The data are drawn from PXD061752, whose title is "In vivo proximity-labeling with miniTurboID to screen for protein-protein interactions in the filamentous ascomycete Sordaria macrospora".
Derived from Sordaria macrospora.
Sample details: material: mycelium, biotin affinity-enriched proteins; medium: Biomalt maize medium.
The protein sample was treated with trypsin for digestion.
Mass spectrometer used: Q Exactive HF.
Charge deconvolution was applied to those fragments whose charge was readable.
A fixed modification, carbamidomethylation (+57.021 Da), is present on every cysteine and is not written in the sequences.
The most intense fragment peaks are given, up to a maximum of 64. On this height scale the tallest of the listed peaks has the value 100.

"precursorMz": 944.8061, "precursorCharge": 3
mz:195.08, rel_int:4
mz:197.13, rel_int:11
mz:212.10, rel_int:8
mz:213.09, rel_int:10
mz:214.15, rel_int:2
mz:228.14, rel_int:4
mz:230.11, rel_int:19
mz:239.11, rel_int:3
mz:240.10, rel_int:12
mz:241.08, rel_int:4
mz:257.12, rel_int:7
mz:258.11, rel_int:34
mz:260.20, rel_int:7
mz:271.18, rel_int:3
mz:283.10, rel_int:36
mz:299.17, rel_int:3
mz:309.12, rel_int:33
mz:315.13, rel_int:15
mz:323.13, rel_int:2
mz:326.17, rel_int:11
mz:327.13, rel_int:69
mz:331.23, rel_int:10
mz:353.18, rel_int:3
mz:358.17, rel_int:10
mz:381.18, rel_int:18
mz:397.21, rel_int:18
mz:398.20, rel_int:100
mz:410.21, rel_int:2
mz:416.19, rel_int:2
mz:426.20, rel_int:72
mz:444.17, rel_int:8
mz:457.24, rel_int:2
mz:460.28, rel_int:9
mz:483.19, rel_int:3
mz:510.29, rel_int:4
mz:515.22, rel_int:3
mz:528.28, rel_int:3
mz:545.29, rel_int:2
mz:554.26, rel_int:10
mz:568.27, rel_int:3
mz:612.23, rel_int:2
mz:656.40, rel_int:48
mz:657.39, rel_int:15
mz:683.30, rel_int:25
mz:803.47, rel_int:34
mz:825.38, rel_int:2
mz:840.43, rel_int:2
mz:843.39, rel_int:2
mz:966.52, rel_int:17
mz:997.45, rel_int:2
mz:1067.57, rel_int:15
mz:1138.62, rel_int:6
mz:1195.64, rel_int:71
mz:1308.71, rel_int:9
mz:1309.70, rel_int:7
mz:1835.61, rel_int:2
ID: (-17.03)-QTNVQEGEAGGITQQIGATYFPVEAIK
How sure: 99%
Elemental formula: C125H194N32O43
Monoisotopic mass: 2831.3978 Da
Precursor mass error: -0.5 ppm
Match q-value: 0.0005
Protein match: Eukaryotic translation initiation factor 5B (SMACR_01718, A0A8S9A5E6)
Position in protein: 528-554
Taxon: Sordaria macrospora
Neutral mass: 2831.396 Da
Order taken from the database: Q1-T2, G7-Q15, P22-V23, I26-K27
Explained peaks: b2-H2O 195.08, internal PV 197.13, internal TQ-H2O 212.10, b2 213.09, internal VQ 228.14, internal TQ 230.11, internal QE-H2O 240.10, internal QQ 257.12, internal QE 258.11, y2 260.20, internal QIG 299.17, b3-H2O 309.12, internal QEG 315.13, internal PVE 326.17, b3 327.13, y3 331.23, internal TQQ 358.17, internal PVEA 397.21, a4 398.20, b4 426.20, internal QEGE 444.17, y4 460.28, b5 554.26, y6 656.40, b6 683.30, y7 803.47, y8 966.52, y9 1067.57, y10 1138.62, y11 1195.64, y12 1308.71